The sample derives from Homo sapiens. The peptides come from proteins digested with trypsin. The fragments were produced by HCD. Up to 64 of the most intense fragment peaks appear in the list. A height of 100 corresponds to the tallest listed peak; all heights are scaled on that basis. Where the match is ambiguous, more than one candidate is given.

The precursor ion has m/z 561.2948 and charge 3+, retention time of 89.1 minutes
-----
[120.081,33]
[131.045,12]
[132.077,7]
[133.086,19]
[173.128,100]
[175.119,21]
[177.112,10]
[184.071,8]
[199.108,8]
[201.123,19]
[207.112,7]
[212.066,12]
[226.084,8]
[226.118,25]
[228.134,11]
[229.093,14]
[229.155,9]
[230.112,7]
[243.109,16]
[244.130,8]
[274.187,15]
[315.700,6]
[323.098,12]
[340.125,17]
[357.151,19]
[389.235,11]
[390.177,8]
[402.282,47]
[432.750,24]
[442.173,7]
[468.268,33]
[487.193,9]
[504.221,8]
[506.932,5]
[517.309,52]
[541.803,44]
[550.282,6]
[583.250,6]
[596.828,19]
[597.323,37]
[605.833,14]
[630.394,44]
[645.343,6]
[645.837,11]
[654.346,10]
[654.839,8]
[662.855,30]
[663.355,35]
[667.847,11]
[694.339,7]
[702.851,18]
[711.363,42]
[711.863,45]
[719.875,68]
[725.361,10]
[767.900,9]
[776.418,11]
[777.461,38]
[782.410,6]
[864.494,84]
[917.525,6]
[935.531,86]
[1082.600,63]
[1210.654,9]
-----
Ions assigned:
175.12	y1 +R
274.19	y2 +V
402.28	y3 +K
517.31	y4 +D
630.39	y5 +I
315.70	y5(2+)
777.46	y6 +F
389.24	y6(2+)
864.49	y7 +S
432.75	y7(2+)
935.53	y8 +A
468.27	y8(2+)
1082.60	y9 +F
541.80	y9(2+)
1210.65	y10 +Q
605.83	y10(2+)
662.86	y11(2+) +N
719.88	y12(2+) +N
776.42	y13(2+) +L
131.05	b1 +(carb)-S
244.13	b2 +L
917.53	y8-H2O
596.83	y10-H2O(2+)
597.32	y10-NH3(2+)
654.35	y11-NH3(2+)
711.36	y12-NH3(2+)
767.90	y13-NH3(2+)
226.12	b2-H2O
583.25	b5-NH3
228.13	int(LN)
229.09	int(NN)
243.11	int(NQ)
357.15	int(NNQ)
390.18	int(NQF)
504.22	int(NNQF)
120.08	immonium F
663.36	y11(2+) M+1
711.86	y12-NH3(2+) M+1
Sequence: (carb)-SLNNQFASFIDKVR
Probability correct: 99%
Modifications: carbamylation on the N-terminus; Explained intensity: 75%; Backbone bonds with an ion: 13 of 13; Protein match: Keratin, type II cytoskeletal 1 (KRT1, P04264); Observed mass: 1680.863 Da; Order not shown by the fragments: none